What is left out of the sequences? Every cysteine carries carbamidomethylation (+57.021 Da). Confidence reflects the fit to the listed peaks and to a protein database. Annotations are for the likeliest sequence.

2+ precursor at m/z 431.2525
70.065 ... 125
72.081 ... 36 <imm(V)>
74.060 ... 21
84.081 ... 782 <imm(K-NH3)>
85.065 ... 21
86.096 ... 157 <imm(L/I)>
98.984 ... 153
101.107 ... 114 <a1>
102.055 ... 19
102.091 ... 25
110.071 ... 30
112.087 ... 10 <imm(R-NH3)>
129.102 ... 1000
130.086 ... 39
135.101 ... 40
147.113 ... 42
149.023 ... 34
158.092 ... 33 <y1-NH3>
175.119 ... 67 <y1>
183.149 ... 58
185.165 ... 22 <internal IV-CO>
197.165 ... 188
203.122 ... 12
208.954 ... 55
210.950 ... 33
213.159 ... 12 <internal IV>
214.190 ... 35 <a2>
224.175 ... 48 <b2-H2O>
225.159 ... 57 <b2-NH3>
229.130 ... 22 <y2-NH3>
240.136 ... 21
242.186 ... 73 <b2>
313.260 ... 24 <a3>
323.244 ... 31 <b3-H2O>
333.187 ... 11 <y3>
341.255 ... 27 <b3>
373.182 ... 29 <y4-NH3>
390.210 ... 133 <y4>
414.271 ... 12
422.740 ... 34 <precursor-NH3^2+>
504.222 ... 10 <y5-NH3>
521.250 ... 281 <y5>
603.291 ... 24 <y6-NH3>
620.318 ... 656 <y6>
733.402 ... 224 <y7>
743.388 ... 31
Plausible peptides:
* KIVMGSAR 0.99
Chemical formula: C36H68N12O10S; Calculated mass: 860.4902 Da; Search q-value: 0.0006; Source protein: Large ribosomal subunit protein uL11 (rplK, P66052); Location: 126-133; Protein's organism: Helicobacter pylori; Measured neutral mass: 860.490 Da; Order not shown by the fragments: S6-A7

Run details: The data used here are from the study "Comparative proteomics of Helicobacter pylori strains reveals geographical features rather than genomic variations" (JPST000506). Sample conditions: organism: Helicobacter pylori. Proteins were cut into peptides with trypsin.